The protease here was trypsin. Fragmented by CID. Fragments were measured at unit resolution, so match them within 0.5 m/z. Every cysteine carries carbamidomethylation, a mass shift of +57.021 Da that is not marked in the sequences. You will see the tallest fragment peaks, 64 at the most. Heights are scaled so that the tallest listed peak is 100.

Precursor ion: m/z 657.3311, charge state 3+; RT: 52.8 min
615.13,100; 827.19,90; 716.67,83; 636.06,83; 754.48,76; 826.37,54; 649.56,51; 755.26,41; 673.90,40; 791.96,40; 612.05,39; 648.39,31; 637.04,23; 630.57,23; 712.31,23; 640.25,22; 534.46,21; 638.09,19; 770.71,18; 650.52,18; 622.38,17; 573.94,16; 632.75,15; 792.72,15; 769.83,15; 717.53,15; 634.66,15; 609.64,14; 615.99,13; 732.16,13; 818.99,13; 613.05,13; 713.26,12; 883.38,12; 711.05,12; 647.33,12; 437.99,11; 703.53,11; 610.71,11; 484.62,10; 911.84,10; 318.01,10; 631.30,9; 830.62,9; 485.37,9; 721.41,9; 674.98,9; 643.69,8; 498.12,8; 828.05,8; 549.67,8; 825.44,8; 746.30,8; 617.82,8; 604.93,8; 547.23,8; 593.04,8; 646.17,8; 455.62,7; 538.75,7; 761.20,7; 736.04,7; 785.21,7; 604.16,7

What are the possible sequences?
1) M[+15.9949]GLNDQDIVALSGGHTLGR	confident, 99%

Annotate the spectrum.
318.01 b3, 534.46 y11(2+), 547.23 b5, 622.38 y6-H2O, 640.25 y6, 648.39 y13(2+), 712.31 y14(2+), 769.83 y15(2+), 827.19 y16(2+), 883.38 y17(2+)

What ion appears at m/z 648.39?
The m/z 648.39 peak is y13(2+), meaning the last 13 residues (DIVALSGGHTLGR), charge 2+.

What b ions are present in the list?
b3 and b5.

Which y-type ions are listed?
y6, y11, y13, y14, y15, y16 and y17.